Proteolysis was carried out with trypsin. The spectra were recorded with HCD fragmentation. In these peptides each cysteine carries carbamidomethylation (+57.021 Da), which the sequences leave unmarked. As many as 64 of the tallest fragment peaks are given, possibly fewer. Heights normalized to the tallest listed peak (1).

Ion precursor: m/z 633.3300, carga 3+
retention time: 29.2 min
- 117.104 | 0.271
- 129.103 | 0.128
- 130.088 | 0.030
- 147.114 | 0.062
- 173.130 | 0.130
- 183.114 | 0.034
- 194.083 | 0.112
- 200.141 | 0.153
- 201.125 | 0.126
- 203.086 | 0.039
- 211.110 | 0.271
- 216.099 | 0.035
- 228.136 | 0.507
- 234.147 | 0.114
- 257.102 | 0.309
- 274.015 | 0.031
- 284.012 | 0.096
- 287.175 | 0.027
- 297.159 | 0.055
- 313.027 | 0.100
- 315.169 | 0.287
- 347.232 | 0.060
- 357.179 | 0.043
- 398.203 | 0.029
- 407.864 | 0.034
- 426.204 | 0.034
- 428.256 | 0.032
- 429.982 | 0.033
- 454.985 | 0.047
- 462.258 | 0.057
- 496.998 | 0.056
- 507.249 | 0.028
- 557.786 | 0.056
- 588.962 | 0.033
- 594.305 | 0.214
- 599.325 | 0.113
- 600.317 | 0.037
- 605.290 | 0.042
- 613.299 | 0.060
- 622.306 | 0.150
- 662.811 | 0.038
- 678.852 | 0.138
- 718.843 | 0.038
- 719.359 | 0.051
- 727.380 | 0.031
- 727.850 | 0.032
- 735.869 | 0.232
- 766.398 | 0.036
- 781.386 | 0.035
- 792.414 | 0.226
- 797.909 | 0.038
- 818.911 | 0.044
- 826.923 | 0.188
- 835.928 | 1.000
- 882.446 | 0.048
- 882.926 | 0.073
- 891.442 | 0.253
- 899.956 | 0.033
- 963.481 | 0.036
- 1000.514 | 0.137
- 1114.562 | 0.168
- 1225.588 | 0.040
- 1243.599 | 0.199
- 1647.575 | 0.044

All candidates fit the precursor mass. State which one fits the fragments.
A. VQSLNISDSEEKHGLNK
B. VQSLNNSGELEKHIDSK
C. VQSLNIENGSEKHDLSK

C
b and y ions with a match: 11 for A, 12 for B and 18 for C.

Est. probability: 99%
Fragment matches:
y15 2+: 835.928
b2: 228.136
b3: 315.169
b2-NH3: 211.110
y16-NH3 2+: 891.442
y13 2+: 735.869
y14 2+: 792.414
y11: 1243.599
y15-H2O 2+: 826.923
y10: 1114.562
a2: 200.141
y11 2+: 622.306
y12 2+: 678.852
y9: 1000.514
internal SL-CO: 173.130
y1-H2O: 129.103
internal SL: 201.125
y2: 234.147
y5: 599.325
y1: 147.114
y11-H2O 2+: 613.299
y3: 347.232
y4: 462.258
y10 2+: 557.786
b3-H2O: 297.159
internal NIE: 357.179
y11-H2O: 1225.588
internal QS: 216.099
internal SL-H2O: 183.114
y16 2+: 899.956
b4: 428.256
y1-NH3: 130.088
a3: 287.175